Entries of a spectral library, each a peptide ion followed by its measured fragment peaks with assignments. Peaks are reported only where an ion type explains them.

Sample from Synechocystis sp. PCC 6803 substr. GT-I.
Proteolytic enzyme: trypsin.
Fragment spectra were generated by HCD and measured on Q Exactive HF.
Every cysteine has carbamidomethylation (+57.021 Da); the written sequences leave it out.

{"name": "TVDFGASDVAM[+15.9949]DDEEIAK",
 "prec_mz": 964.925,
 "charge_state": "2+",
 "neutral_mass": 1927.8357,
 "mass": [147.1127,173.1287,201.1237,218.1501,235.1077,263.1029,316.1504,320.1241,331.2341,391.1615,460.2764,502.2300,573.2671,589.3200,704.3458,819.3729,902.4122,973.4475,1037.4460,1072.5157,1110.4822,1111.4829,1136.5166,1187.5452,1251.5427,1274.5745,1338.5741,1345.6133,1402.6346,1409.6139,1466.6323,1613.6954,1664.7373,1728.7268],
 "intensity": [13,86,49,35,19,17,91,37,16,19,13,13,20,16,16,24,13,35,100,12,9,10,35,18,35,35,82,10,27,26,66,12,11,19],
 "ion": ["y1","a2","b2","y2","internal-DF-CO","internal-DF","b3","internal-DFG","y3","internal-DFGA","y4","b5-H2O","b6-H2O","y5","y6","y7","y8-CH4SO","y9-CH4SO","y9","y10-CH4SO","b11","b11 M+1","y10","y11-CH4SO","y11","y12-CH4SO","y12","y13-CH4SO","y14-CH4SO","y13","y14","y15","y16-CH4SO","y16"]}
Match probability: 0.99

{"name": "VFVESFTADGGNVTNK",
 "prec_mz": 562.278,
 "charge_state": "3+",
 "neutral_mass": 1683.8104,
 "mass": [120.0810,129.1023,147.1130,173.0923,187.0713,201.1234,219.1493,229.1179,247.1442,261.1560,288.1189,298.1397,316.1497,346.2131,362.2037,461.2715,544.2773,575.3145,632.3369,689.3585,786.3739,804.3839,875.4225,976.4686],
 "intensity": [100,18,14,10,10,12,71,18,52,26,10,11,12,11,46,18,11,14,21,62,10,67,30,12],
 "ion": ["immonium F","y1-H2O","y1","y3-NH3(2+)","internal-AD","internal-VT","a2","internal-VE","b2","y2","internal-TAD","internal-VES-H2O","internal-VES","b3","y3","y4","b5-H2O","y5","y6","y7","y8-H2O","y8","y9","y10"]}
Match probability: 0.99

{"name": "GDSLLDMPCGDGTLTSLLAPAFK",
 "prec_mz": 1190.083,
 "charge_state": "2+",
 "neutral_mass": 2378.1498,
 "mass": [260.0880,294.1811,342.2023,345.1771,355.1616,373.1714,429.2329,430.1374,458.2613,462.2710,468.2439,486.2565,533.3080,583.2715,601.2830,646.3933,714.3112,732.3234,824.4248,846.5092,889.9439,947.5565,1060.6467,1218.7081,1390.7561,1550.7982,1647.8420,1778.8770,1893.9108],
 "intensity": [11,9,7,8,17,15,7,11,7,75,7,9,25,10,13,13,7,15,22,12,7,11,8,16,13,8,100,10,18],
 "ion": ["b3","y2","internal-LLD","a4","b4-H2O","b4","internal-DSLL","internal-PCGD","a5","y4","b5-H2O","b5","y5","b6-H2O","b6","y6","b7-H2O","b7","y16(2+)","y8","y17(2+)","y9","y10","y12","y14","y15","y16","y17","y18"]}
Match probability: 0.99